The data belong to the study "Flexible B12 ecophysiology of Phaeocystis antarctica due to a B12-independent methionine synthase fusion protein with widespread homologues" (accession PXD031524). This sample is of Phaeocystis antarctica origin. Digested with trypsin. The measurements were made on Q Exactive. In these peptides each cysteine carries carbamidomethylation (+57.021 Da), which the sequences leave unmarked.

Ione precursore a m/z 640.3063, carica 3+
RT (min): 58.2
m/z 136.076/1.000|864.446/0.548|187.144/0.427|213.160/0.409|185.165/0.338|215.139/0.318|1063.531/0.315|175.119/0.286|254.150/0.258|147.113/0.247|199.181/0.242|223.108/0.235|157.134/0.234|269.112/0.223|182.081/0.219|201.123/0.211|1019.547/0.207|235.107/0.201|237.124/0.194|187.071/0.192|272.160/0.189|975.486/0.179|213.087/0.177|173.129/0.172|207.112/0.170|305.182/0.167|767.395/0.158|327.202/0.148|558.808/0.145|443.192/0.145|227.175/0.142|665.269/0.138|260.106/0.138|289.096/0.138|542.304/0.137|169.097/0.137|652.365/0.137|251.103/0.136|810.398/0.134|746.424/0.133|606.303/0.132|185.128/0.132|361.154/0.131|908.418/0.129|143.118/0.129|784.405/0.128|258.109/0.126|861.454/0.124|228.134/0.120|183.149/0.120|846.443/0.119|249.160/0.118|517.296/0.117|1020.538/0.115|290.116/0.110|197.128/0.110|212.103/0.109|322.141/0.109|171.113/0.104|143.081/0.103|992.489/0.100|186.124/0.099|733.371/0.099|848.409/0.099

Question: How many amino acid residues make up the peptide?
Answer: Its length is 17 residues.

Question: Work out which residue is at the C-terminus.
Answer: Lysine (K)

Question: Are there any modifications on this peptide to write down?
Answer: No reportable modification.

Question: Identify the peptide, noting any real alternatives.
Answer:
1. YAAACQYVQPDFTVSAK, very high, 99%

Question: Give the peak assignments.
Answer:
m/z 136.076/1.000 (imm Y)|864.446/0.548 (y8)|187.144/0.427 (?)|213.160/0.409 (?)|185.165/0.338 (?)|215.139/0.318 (?)|1063.531/0.315 (?)|175.119/0.286 (?)|254.150/0.258 (?)|147.113/0.247 (y1)|199.181/0.242 (?)|223.108/0.235 (?)|157.134/0.234 (?)|269.112/0.223 (?)|182.081/0.219 (?)|201.123/0.211 (y2-NH3)|1019.547/0.207 (?)|235.107/0.201 (b2)|237.124/0.194 (?)|187.071/0.192 (?)|272.160/0.189 (?)|975.486/0.179 (y9-NH3)|213.087/0.177 (?)|173.129/0.172 (?)|207.112/0.170 (a2)|305.182/0.167 (y3)|767.395/0.158 (y7)|327.202/0.148 (?)|558.808/0.145 (?)|443.192/0.145 (?)|227.175/0.142 (?)|665.269/0.138 (b6)|260.106/0.138 (?)|289.096/0.138 (?)|542.304/0.137 (?)|169.097/0.137 (?)|652.365/0.137 (y6)|251.103/0.136 (?)|810.398/0.134 (?)|746.424/0.133 (?)|606.303/0.132 (?)|185.128/0.132 (?)|361.154/0.131 (?)|908.418/0.129 (?)|143.118/0.129 (?)|784.405/0.128 (?)|258.109/0.126 (?)|861.454/0.124 (?)|228.134/0.120 (?)|183.149/0.120 (?)|846.443/0.119 (?)|249.160/0.118 (?)|517.296/0.117 (?)|1020.538/0.115 (?)|290.116/0.110 (?)|197.128/0.110 (?)|212.103/0.109 (?)|322.141/0.109 (?)|171.113/0.104 (?)|143.081/0.103 (?)|992.489/0.100 (?)|186.124/0.099 (?)|733.371/0.099 (?)|848.409/0.099 (?)

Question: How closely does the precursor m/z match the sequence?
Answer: The calculated m/z equals 640.3050; accordingly, the error equals +2.1 ppm.